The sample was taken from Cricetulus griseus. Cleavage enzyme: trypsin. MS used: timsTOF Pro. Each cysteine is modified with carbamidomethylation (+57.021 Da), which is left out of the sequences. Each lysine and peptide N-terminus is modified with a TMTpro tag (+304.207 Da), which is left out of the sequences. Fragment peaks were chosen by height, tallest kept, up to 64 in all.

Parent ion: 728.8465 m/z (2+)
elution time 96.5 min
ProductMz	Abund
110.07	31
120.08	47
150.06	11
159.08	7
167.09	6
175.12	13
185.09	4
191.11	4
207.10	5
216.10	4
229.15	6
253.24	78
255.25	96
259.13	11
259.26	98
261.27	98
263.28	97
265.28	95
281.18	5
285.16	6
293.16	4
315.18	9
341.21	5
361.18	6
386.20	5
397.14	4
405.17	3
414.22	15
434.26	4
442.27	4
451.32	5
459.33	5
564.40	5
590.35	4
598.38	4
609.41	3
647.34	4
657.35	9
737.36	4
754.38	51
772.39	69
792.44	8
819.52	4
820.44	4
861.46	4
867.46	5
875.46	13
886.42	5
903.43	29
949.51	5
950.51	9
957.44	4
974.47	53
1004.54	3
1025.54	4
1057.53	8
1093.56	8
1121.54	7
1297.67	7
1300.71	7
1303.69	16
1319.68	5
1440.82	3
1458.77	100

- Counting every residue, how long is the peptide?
  Peptide length = 10 residues.

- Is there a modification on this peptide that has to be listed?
  Nope.

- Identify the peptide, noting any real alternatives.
    HSQDMAFVSM | confident, 98%

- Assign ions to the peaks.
  y(1) (150.06), b(1) (442.27), b(4) (772.39), b(5) (903.43), b(6) (974.47), b(7) (1121.54), b(4)-H2O (754.38), b(5)-NH3 (886.42), b(6)-NH3 (957.44), H immonium (110.07), F immonium (120.08)

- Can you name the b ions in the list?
  b1, b4, b5, b6 and b7.

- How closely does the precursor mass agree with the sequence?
  We calculate m/z 728.8478, so the error is -1.8 ppm.

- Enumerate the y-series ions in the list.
  y1.